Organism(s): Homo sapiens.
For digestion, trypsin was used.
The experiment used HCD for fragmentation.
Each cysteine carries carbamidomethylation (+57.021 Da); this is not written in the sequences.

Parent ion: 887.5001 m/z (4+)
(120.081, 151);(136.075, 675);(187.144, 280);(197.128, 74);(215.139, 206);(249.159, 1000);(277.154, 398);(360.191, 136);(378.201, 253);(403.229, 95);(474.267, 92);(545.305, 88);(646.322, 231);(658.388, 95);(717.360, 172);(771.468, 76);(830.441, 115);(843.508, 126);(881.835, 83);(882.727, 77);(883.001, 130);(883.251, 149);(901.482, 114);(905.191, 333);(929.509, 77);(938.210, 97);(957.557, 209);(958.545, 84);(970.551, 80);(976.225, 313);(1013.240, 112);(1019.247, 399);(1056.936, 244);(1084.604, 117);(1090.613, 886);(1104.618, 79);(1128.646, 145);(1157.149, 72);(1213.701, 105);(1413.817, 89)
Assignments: [(403.229, "y(4)"), (474.267, "y(5) +A"), (545.305, "y(6) +A"), (658.388, "y(7) +L"), (771.468, "y(8) +L"), (957.557, "y(9) +W"), (1213.701, "y(11) +QK"), (1413.817, "y(13) +TV"), (883.001, "y(16)^2+ +TLH"), (905.191, "y(25)^3+"), (938.210, "y(26)^3+ +V"), (976.225, "y(27)^3+ +N"), (1019.247, "y(28)^3+ +E"), (1056.936, "y(29)^3+ +L"), (1090.613, "y(30)^3+ +T"), (277.154, "b(2) +YL"), (378.201, "b(3) +T"), (360.191, "b(3)-18"), (249.159, "a(2)"), (187.144, "internal-LT-28"), (197.128, "internal-LT-18"), (215.139, "internal-LT"), (136.075, "Y immonium")]
Leading candidate: YLTLENVADLVRPSPLTLHTVQKWLLAAGAQK with an M+1 precursor (85%)
PTMs: none
Elemental formula: C163H265N43O45
Theoretical neutral mass: 3544.9770 Da
Intensity explained: 76%
Backbone bonds with an ion: 15 of 31
Probable co-eluting peptide: TSLYLAASASAEFFADIALAPMEAAK (3+), giving y(6) 646.322, y(7) 717.360, y(8) 830.441, y(9) 901.482